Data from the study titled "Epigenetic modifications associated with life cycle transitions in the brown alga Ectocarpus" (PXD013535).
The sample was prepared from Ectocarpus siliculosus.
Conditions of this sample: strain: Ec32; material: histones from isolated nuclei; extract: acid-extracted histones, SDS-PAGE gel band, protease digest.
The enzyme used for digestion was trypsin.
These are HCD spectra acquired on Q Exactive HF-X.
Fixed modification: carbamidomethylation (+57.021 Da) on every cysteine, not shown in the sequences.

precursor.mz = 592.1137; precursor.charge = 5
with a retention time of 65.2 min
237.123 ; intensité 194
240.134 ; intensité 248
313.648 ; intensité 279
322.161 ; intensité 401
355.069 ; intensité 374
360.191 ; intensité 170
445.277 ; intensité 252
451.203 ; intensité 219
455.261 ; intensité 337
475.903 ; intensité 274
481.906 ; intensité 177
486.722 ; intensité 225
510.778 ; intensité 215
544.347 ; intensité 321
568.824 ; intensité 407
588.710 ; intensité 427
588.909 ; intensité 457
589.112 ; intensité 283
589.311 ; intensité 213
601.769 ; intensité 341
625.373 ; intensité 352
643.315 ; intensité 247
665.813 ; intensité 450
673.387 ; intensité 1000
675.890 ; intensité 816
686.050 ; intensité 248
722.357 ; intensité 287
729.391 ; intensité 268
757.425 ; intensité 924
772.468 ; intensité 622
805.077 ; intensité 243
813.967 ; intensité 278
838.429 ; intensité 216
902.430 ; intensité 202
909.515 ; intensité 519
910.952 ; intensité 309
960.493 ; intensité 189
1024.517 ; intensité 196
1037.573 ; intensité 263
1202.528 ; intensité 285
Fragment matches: 445.277 is y4, 544.347 is y5, 673.387 is y6, 909.515 is y8, 455.261 is y8^2+, 1037.573 is y9, 568.824 is y10^2+, 625.373 is y11^2+, 675.890 is y12^2+, 757.425 is y13^2+, 813.967 is y14^2+, 686.050 is y18^3+, 643.315 is b5, 322.161 is b5^2+, 451.203 is b7^2+, 486.722 is b8^2+, 1202.528 is b10, 601.769 is b10^2+, 665.813 is b11^2+, 722.357 is b12^2+, 481.906 is b12^3+, 910.952 is b15^2+, 960.493 is b16^2+, 1024.517 is b17^2+, 805.077 is b20^3+, 510.778 is y9-NH3^2+, 313.648 is b5-NH3^2+, 588.710 is p-NH3^5+, 588.909 is p-NH3^5+ 13C, 589.112 is p-NH3^5+ 13C2, 589.311 is p-NH3^5+ 13C3
Top hit: KRNEDEEATEKLYTLVQHVEVANIK (confident, 99%)
Mods: none
Molecular formula: C128H210N36O44
Monoisotopic mass: 2955.5302 Da
Error: +0.7 ppm
Bonds covered: 14 of 24
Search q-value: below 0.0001
Source protein: 60S ribosomal protein L31 (Esi_0141_0063, D8LF70)
Location: 81-105
Species: Ectocarpus siliculosus
Precursor neutral mass: 2955.532 Da